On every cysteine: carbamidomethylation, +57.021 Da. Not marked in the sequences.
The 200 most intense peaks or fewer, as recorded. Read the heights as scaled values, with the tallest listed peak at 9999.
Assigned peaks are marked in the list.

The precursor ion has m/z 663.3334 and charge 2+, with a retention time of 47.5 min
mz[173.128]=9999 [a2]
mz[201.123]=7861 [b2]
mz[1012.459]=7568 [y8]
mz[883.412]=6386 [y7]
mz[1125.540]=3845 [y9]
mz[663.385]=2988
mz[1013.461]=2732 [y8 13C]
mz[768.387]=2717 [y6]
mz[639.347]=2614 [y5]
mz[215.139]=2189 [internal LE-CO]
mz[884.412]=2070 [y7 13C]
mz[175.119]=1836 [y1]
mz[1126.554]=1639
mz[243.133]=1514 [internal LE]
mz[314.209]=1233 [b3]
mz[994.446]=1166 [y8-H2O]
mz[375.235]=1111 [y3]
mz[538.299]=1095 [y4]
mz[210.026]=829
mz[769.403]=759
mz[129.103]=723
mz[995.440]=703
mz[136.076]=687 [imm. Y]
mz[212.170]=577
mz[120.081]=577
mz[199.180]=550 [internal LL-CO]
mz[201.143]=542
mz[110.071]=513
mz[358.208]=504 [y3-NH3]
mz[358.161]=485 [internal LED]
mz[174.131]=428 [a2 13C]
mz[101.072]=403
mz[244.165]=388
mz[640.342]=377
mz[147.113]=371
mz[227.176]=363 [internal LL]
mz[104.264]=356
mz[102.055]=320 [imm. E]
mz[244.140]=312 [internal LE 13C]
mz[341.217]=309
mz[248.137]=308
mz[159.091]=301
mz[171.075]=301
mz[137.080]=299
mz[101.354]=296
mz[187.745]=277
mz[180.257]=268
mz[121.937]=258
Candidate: SLLEDETYTVR
Estimated confidence: 99%
Precursor error: +0.9 ppm
Share of listed intensity explained: 81%
Bonds covered: 8 of 10

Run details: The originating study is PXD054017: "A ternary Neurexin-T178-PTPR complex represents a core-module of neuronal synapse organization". Species listed for the study: Mus musculus and Rattus norvegicus. The protein sample was treated with trypsin for digestion.